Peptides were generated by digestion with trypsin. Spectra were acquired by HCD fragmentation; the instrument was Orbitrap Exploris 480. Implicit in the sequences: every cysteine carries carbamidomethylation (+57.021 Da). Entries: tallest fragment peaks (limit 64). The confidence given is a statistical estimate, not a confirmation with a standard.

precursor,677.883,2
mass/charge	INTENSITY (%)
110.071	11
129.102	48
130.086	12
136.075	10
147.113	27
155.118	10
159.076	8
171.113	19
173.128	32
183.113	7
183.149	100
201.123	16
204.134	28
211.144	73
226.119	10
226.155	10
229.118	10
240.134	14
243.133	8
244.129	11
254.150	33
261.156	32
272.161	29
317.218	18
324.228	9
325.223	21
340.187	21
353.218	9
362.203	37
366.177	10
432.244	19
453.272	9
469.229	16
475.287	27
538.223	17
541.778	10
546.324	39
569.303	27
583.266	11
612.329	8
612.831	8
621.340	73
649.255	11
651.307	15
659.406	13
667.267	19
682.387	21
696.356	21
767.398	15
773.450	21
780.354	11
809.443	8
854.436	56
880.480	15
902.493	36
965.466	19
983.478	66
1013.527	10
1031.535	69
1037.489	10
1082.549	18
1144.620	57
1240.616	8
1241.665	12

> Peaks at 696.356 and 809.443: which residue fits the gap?
Observed 113.087, residue mass 113.084, matched to leucine or isoleucine (L/I).

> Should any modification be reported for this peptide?
None to report.

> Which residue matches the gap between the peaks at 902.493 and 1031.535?
A residue mass of 129.043, that of glutamate (E), matches the observed gap of 129.042.

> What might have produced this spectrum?
LPLEENIALTNK [confident]

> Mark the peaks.
a2+	183.149
b2+	211.144
y11++	621.340
y9+	1031.535
y10+	1144.620
y1-H2O+	129.102
y5+	546.324
y3+	362.203
y8+	902.493
y2+	261.156
y4+	475.287
y1+	147.113
b6+	696.356
int PLE	340.187
y7+	773.450
int PLEE	469.229
b8+	880.480
y6+	659.406
y1-NH3+	130.086
y11+	1241.665
y2-NH3+	244.129
y9-H2O+	1013.527
b3+	324.228
b4+	453.272
b7+	809.443
y11-NH3++	612.831
int LE	243.133
y11-H2O++	612.329

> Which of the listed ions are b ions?
b2, b3, b4, b6, b7 and b8.

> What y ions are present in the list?
y1, y2, y3, y4, y5, y6, y7, y8, y9, y10 and y11.